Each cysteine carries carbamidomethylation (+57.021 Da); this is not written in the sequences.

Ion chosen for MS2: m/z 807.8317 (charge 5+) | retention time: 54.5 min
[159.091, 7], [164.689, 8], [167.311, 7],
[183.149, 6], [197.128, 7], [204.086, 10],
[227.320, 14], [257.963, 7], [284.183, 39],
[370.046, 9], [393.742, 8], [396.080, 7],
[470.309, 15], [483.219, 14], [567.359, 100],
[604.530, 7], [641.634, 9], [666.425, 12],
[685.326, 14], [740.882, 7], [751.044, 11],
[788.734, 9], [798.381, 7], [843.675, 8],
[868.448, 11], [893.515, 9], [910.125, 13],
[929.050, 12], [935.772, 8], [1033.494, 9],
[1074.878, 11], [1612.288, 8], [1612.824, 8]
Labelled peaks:
470.309 y4
567.359 y5 +P
284.183 y5++
666.425 y6 +V
893.515 y15++
1033.494 b18++
1074.878 b28+++
197.128 internal VP
159.091 immonium W
Proposed sequence: WEDPGKQLYNVEATSYALLALLQLKDFDFVPPVVR
How sure: 0.60
Other possibilities: something unlisted (prob. 0.40)
Measured neutral mass: 4034.122 Da

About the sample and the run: Sample details: material: plasma. Proteolysis was carried out with trypsin. The spectra were recorded with HCD fragmentation.